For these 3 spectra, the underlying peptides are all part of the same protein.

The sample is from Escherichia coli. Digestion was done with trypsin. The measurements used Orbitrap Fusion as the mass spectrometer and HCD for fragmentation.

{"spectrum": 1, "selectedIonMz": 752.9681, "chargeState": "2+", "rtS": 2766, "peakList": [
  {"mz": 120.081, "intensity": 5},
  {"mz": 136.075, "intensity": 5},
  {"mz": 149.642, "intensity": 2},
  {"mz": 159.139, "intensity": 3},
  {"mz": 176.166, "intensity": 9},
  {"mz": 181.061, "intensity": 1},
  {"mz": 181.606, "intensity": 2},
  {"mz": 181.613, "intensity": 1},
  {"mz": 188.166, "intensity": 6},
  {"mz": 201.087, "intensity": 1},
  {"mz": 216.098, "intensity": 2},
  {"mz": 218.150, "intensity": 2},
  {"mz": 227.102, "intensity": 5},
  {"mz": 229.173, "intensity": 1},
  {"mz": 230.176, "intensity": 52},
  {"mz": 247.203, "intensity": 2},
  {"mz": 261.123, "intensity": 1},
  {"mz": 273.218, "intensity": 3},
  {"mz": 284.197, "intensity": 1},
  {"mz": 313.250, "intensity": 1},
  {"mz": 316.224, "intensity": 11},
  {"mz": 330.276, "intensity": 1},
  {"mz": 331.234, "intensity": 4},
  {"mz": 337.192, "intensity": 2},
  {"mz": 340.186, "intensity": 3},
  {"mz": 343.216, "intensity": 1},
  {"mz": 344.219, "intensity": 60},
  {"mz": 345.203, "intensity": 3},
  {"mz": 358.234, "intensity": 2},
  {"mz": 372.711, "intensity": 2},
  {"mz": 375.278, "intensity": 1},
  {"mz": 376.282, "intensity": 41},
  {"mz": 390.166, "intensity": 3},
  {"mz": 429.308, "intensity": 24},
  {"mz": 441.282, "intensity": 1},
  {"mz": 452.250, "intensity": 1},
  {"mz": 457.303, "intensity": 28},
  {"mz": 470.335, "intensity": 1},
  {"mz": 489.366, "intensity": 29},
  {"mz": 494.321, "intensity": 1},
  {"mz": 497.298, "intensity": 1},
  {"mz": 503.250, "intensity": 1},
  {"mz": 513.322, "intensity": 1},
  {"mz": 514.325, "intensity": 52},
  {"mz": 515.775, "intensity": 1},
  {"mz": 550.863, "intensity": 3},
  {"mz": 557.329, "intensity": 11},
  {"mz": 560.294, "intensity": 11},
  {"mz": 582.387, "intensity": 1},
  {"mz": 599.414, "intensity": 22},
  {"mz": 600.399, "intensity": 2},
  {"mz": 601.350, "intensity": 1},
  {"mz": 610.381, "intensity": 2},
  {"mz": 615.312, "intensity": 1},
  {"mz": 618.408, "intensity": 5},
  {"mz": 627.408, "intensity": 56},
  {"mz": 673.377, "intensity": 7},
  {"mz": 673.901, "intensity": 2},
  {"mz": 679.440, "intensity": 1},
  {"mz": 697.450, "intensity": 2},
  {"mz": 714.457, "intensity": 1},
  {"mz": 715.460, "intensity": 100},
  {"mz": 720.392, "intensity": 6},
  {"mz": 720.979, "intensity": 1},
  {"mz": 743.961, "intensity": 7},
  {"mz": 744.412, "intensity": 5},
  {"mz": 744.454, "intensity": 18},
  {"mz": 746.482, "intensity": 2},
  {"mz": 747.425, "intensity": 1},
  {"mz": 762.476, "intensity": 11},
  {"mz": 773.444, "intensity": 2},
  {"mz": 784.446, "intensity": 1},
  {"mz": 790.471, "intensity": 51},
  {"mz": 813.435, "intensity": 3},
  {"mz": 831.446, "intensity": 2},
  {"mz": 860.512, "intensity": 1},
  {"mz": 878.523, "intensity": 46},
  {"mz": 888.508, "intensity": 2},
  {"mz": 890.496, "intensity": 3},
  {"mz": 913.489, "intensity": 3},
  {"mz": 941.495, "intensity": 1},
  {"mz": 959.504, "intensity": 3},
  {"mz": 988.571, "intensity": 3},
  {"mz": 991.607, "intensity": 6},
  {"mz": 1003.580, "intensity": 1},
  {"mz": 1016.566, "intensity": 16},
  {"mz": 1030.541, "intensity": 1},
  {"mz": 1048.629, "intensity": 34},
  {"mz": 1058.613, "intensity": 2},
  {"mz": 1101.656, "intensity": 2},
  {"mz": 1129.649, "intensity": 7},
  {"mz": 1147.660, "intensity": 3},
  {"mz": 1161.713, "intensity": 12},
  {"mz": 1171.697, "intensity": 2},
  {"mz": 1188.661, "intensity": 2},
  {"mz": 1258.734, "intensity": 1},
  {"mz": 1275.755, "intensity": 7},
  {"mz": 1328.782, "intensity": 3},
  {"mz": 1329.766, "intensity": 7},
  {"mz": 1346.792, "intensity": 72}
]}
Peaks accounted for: y1 +K[+229.1629] 376.28 | y2 +I 489.37 | y3 +E 618.41 | y4 +P 715.46 | y4^2 358.23 | y5 +Y 878.52 | y6 +I 991.61 | y7 +G 1048.63 | y8 +I 1161.71 | b1 +[+229.1629]-N 344.22 | b2 +I 457.30 | b3 +G 514.33 | b4 +I 627.41 | b5 +Y 790.47 | b7 +PE 1016.57 | b8 +I 1129.65 | y3-18 600.40 | y4-18 697.45 | y5-18 860.51 | b3-17 497.30 | b4-17 610.38 | b5-17 773.44 | a1 316.22 | a2 429.31 | a4 599.41 | a5 762.48 | a7 988.57 | a8 1101.66 | p-18^2 743.96 | p-17^2 744.45 | int. PE 227.10 | int. YP 261.12 | int. IGI 284.20 | int. PEI 340.19 | int. YPE 390.17 | immonium Y 136.08
Best candidate: [+229.1629]-NIGIYPEIK[+229.1629] [secure, 99%]

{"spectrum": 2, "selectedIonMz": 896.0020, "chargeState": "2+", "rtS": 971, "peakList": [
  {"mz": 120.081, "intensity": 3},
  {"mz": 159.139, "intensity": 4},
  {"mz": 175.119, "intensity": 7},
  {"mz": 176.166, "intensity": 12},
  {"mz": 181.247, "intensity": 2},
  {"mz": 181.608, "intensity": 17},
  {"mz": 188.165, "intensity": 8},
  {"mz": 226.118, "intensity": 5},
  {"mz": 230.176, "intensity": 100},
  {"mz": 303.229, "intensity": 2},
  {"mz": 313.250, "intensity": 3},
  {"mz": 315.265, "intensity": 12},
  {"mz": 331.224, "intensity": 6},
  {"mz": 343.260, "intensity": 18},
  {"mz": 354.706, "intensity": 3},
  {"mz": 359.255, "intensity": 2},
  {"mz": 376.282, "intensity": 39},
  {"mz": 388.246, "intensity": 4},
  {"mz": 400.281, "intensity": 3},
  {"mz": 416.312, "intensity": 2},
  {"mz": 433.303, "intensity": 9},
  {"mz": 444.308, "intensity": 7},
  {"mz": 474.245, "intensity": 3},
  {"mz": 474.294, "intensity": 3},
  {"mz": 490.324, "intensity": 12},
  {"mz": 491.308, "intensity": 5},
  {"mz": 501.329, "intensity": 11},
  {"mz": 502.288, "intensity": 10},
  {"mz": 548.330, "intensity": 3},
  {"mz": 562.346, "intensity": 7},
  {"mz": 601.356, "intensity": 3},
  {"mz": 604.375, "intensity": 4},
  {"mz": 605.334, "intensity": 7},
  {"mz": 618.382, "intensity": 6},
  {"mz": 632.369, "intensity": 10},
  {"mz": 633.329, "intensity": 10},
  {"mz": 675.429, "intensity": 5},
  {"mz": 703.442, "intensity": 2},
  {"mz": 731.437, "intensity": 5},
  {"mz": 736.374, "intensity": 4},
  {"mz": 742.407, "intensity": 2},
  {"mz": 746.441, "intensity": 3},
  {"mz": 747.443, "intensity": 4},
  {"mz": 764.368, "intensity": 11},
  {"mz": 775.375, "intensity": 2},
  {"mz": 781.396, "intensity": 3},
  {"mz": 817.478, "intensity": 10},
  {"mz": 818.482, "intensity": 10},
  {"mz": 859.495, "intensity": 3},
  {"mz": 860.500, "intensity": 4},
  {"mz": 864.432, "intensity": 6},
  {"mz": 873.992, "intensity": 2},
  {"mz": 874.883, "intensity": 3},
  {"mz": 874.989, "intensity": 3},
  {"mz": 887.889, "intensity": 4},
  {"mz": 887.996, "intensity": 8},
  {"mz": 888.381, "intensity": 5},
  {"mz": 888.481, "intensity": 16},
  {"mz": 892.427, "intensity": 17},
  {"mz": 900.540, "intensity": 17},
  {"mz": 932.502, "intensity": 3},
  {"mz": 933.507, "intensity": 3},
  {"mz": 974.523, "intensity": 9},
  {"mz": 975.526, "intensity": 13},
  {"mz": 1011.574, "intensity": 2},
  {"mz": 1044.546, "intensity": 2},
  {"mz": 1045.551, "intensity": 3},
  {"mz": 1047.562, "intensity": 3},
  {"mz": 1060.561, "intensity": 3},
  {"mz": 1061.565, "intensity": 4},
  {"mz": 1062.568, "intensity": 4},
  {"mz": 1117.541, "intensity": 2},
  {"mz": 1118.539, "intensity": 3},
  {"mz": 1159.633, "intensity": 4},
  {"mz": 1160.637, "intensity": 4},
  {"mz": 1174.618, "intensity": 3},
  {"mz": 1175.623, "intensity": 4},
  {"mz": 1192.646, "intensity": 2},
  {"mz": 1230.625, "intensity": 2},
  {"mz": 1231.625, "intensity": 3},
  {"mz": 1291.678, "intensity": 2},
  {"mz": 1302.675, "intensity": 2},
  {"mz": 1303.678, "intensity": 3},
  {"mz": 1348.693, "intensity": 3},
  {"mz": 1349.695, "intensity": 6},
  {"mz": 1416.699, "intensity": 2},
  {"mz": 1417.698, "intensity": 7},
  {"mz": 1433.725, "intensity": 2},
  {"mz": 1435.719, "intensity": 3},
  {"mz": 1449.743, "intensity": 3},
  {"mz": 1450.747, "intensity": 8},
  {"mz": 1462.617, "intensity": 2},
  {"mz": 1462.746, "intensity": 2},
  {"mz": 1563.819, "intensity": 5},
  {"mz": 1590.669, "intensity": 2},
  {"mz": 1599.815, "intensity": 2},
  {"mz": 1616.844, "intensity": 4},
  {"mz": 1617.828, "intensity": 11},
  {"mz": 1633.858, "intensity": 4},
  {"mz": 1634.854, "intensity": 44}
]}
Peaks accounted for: y1 +K[+229.1629] 376.28 | y2 +N 490.32 | y3 +Q 618.38 | y4 +Q 746.44 | y5 +A 817.48 | y6 +D 932.50 | y7 +Q 1060.56 | y8 +V 1159.63 | b1 +[+229.1629]-L 343.26 | b2 +T 444.31 | b3 +G 501.33 | b4 +M 632.37 | b5 +V 731.44 | b6 +Q 859.50 | b7 +D 974.52 | b8 +A 1045.55 | y1-17 359.26 | y3-17 601.36 | a1 315.27 | a2 416.31 | a4 604.38 | a5 703.44 | y5+i 818.48 | y6+i 933.51 | y7+i 1061.57 | y7+2i 1062.57 | y8+i 1160.64
Best candidate: [+229.1629]-LTGMVQDAQQNK[+229.1629] [secure, 99%]

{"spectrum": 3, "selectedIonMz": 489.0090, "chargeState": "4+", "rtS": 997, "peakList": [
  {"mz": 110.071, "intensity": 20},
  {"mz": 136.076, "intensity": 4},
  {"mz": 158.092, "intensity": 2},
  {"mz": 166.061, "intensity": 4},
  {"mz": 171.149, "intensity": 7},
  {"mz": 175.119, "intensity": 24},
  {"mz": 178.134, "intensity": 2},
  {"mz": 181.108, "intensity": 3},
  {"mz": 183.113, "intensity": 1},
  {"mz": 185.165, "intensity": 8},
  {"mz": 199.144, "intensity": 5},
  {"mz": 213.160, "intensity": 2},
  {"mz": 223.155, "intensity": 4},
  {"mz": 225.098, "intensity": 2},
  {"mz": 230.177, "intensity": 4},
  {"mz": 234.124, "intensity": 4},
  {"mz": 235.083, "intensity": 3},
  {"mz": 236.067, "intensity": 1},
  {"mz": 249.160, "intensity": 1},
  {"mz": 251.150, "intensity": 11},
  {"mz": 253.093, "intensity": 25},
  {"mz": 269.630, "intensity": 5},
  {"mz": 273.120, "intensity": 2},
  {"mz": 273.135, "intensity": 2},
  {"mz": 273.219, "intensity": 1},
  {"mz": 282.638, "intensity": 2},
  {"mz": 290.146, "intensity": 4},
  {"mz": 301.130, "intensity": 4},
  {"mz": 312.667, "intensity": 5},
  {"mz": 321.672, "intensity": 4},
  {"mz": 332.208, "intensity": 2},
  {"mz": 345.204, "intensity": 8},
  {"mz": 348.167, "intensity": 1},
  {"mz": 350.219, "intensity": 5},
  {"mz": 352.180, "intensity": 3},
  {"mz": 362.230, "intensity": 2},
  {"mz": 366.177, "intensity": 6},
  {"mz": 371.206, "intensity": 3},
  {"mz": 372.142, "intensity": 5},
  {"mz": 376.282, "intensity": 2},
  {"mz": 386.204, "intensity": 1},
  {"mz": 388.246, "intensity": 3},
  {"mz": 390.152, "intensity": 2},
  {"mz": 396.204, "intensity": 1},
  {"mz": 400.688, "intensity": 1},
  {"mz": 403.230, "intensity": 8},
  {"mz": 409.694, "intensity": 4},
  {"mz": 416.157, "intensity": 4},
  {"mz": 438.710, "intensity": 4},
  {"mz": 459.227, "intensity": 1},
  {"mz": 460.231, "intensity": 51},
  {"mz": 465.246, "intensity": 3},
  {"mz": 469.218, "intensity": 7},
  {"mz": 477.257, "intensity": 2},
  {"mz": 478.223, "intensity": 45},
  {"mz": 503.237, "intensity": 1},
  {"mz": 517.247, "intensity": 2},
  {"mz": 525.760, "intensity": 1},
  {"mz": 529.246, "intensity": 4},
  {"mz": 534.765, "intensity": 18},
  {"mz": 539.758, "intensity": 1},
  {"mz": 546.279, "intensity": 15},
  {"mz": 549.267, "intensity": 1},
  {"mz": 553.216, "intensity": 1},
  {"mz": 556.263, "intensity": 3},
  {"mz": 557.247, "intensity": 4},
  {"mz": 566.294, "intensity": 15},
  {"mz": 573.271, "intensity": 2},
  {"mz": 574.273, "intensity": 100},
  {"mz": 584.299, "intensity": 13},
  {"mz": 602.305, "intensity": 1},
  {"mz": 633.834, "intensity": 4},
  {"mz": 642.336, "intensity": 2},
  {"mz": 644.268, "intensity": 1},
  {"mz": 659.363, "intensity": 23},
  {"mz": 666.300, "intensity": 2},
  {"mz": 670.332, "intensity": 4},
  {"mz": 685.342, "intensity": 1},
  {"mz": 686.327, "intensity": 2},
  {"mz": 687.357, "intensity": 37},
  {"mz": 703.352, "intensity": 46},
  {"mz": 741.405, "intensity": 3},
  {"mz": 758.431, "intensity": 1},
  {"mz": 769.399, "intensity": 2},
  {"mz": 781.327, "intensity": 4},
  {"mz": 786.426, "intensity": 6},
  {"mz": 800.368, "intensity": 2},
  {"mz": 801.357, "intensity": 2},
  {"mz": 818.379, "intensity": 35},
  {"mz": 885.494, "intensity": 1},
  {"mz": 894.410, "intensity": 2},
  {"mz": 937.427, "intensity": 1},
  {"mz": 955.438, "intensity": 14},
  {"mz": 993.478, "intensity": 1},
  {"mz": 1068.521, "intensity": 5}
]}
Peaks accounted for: y1 +R 175.12 | y2 +D 290.15 | y3 +L 403.23 | y4 +Y 566.29 | y5 +H 703.35 | y5^2 352.18 | y6 +D 818.38 | y6^2 409.69 | y7 +H 955.44 | y7^2 478.22 | y8 +L 1068.52 | y8^2 534.77 | y9^2 +V 584.30 | y10^2 +V 633.83 | b3 +[+229.1629]-DDN 574.27 | b4 +L 687.36 | b5 +V 786.43 | b6 +V 885.49 | y1-17 158.09 | y2-17 273.12 | y3-17 386.20 | y4-17 549.27 | y5-18 685.34 | y5-17 686.33 | y6-18 800.37 | y6-17 801.36 | y6-18^2 400.69 | y7-18 937.43 | y7-18^2 469.22 | y8-18^2 525.76 | b4-17 670.33 | b5-17 769.40 | int. VV-28 171.15 | int. LV-28 185.17 | int. VV 199.14 | int. LV 213.16 | int. LH-28 223.16 | int. HD-28 225.10 | int. LH 251.15 | int. HD 253.09 | int. HY-28 273.14 | int. HY 301.13 | int. VLH 350.22 | int. LHD 366.18 | int. HDH 390.15 | int. DHY 416.16 | int. VLHD 465.25 | int. LHDH 503.24 | int. HDHY 553.22 | immonium H 110.07 | immonium Y 136.08
Best candidate: [+229.1629]-DDNLVVLHDHYLDR [secure, 99%]

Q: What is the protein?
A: Glycerophosphodiester phosphodiesterase, periplasmic (glpQ, P09394).

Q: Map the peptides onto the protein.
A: DDNLVVLHDHYLDR (71-84), NIGIYPEIK (165-173), LTGMVQDAQQNK (296-307).

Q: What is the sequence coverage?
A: covered=35; length=358 residues; coverage=10%